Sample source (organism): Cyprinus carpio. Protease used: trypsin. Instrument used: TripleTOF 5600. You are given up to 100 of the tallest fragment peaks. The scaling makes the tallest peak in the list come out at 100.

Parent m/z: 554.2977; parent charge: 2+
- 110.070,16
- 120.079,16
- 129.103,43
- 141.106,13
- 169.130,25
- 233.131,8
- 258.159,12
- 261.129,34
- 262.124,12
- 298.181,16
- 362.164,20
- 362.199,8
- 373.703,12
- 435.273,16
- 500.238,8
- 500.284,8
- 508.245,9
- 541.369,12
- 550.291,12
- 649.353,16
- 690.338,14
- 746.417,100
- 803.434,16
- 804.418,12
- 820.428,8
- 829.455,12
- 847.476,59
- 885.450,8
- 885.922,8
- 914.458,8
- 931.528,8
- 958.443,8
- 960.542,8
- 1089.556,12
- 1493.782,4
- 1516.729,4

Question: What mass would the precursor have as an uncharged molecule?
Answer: The expression (m/z − 1.00728) × 2 evaluates to 1106.581 Da.

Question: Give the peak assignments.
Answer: 435.273: y3 +IFR; 550.291: y4 +D; 746.417: y6 +PV; 847.476: y7 +T; 960.542: y8 +I; 261.129: b2 +M[Oxidation]I; 829.455: y7-H2O; 233.131: a2; 120.079: Imm-F

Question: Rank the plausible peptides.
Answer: M[Oxidation]ITPVDIFR (0.99)

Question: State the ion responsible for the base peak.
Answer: The identity of the m/z 746.417 peak is y6: the last 6 residues (PVDIFR), charge 1+.